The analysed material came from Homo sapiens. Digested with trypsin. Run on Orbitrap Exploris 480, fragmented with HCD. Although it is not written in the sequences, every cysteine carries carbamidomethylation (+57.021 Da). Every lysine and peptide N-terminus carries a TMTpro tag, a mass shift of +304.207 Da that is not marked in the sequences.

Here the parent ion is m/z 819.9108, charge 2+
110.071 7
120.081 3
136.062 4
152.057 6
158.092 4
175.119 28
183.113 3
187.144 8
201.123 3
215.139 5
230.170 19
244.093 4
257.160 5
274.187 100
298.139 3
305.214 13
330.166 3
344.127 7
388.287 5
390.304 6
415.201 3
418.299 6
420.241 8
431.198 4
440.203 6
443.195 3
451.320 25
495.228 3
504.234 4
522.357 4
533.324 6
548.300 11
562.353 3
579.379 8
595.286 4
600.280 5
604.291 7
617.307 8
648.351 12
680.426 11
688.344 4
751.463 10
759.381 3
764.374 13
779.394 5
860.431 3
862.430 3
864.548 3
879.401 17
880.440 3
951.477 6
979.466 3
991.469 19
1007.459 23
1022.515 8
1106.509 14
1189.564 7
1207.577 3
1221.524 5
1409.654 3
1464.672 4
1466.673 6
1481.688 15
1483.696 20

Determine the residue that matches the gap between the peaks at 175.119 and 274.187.
gap=99.068; residue=valine (V); residue mass=99.068

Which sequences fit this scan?
IDDMTAAPMDVR
Est. probability: 99%

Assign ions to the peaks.
y2 = 274.19; y1 = 175.12; y9 = 991.47; tag ion = 305.21; b3 = 648.35; b7 = 1022.52; y5 = 617.31; int. PMD = 344.13; b1 = 418.30; b6 = 951.48; a1 = 390.30; b2 = 533.32; y5-NH3 = 600.28; y2-NH3 = 257.16; b4 = 779.39; y11 = 1221.52; y1-NH3 = 158.09; y6 = 688.34; b5 = 880.44; b5-H2O = 862.43; int. PMDV = 443.20; y7 = 759.38; y8 = 860.43
Likely also present: DQTDDQVTIDSALATQK (3+), giving y1 = 451.32; b2 = 548.30; y2 = 579.38; y3 = 680.43; y4 = 751.46; b4 = 764.37; y5 = 864.55; b5 = 879.40; b6 = 1007.46; b8 = 1207.58